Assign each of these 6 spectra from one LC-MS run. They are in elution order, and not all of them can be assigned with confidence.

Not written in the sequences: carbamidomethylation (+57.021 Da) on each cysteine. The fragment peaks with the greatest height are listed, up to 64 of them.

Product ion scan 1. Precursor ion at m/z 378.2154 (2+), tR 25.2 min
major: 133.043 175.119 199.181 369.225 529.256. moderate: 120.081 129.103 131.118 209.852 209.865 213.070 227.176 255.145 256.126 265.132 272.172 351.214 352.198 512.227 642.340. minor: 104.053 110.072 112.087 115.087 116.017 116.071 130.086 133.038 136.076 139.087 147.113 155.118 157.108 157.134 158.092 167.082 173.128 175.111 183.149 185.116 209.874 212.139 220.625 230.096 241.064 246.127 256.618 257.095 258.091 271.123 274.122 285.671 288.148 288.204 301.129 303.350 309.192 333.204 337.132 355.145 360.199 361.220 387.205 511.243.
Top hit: no reliable match
Observed mass: 754.416 Da

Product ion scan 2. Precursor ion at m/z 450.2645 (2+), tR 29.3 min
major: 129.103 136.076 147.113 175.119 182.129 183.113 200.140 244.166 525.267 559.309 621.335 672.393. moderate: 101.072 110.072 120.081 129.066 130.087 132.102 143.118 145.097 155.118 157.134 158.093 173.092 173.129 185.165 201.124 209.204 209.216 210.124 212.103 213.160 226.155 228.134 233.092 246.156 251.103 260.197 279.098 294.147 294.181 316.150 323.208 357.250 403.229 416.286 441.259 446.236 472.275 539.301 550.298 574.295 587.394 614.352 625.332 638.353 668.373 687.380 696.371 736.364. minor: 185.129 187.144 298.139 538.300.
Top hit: QVISDLPK
Probability: 98%
Modified residues: none | Share of listed intensity explained: 43% | Observed mass: 898.514 Da
Assignments:
147.113 → y1
244.166 → y2
357.250 → y3
472.275 → y4
559.309 → y5
672.393 → y6
228.134 → b2
129.103 → y1-18
130.087 → y1-17
226.155 → y2-18
210.124 → b2-18
323.208 → b3-18
525.267 → b5-18
638.353 → b6-18
101.072 → a1
200.140 → a2
441.259 → prec-18^2
298.139 → int. ISD-18
316.150 → int. ISD

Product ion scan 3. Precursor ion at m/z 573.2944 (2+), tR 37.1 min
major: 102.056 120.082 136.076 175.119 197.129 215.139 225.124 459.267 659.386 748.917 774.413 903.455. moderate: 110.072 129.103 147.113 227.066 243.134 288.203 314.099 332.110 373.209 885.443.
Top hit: ELEDSLGNLR
Probability: 99%
Modified residues: none | Share of listed intensity explained: 75% | Observed mass: 1144.574 Da
Assignments:
175.119 → y1
288.203 → y2
459.267 → y4
659.386 → y6
774.413 → y7
903.455 → y8
243.134 → b2
885.443 → y8-18
225.124 → b2-18
102.056 → a1
215.139 → a2
314.099 → int. EDS-18
332.110 → int. EDS

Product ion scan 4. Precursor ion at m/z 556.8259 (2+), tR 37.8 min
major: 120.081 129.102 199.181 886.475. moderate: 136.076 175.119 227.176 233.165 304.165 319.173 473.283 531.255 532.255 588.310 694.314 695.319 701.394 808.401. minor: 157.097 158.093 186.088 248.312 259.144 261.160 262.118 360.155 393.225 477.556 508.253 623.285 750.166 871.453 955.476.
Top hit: LIGQIDALNR
Probability: 90%
Modified residues: none | Share of listed intensity explained: 30% | Observed mass: 1111.637 Da
Assignments:
175.119 → y1
473.283 → y4
588.310 → y5
701.394 → y6
886.475 → y8
227.176 → b2
158.093 → y1-17
199.181 → a2

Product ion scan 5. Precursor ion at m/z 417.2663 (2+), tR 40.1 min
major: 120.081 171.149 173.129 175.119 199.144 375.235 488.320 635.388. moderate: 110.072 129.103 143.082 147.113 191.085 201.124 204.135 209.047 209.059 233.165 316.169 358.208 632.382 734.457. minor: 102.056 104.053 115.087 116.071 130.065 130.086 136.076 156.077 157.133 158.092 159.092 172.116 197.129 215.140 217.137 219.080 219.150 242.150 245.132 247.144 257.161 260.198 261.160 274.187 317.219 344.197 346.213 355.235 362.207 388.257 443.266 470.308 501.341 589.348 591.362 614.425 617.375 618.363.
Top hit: VVFLTVR
Probability: 95%
Modified residues: none | Share of listed intensity explained: 75% | Observed mass: 832.518 Da
Assignments:
175.119 → y1
274.187 → y2
375.235 → y3
488.320 → y4
635.388 → y5
734.457 → y6
199.144 → b2
346.213 → b3
158.092 → y1-17
257.161 → y2-17
358.208 → y3-17
470.308 → y4-18
617.375 → y5-18
618.363 → y5-17
171.149 → a2
173.129 → int. TV-28
197.129 → int. LT-18
201.124 → int. TV
215.140 → int. LT
219.150 → int. VF-28
233.165 → int. FL-28
247.144 → int. VF
261.160 → int. FL
344.197 → int. FLT-18
362.207 → int. FLT
120.081 → immonium F

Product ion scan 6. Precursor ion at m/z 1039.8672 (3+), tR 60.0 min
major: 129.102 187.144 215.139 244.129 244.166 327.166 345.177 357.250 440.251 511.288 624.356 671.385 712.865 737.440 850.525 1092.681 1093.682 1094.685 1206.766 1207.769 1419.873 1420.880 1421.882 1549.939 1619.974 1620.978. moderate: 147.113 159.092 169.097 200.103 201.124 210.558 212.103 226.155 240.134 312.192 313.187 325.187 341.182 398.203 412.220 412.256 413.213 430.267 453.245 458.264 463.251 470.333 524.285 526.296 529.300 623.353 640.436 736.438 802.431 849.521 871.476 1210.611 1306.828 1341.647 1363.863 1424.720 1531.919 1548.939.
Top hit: LVGDAHLEFVEMPALAPPELAMDPSLAQR
Probability: 55%
Observed mass: 3116.580 Da
Assignments:
671.385 → y6
1424.720 → y13
712.865 → y13^2
1210.611 → b11
1341.647 → b12

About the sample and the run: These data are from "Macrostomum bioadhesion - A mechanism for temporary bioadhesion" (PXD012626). Source species: Macrostomum lignano. Sample conditions: strain: DV1; material: tail tissue; extract: deglycosylated. The peptides result from digestion with trypsin. Acquisition: HCD on Q Exactive.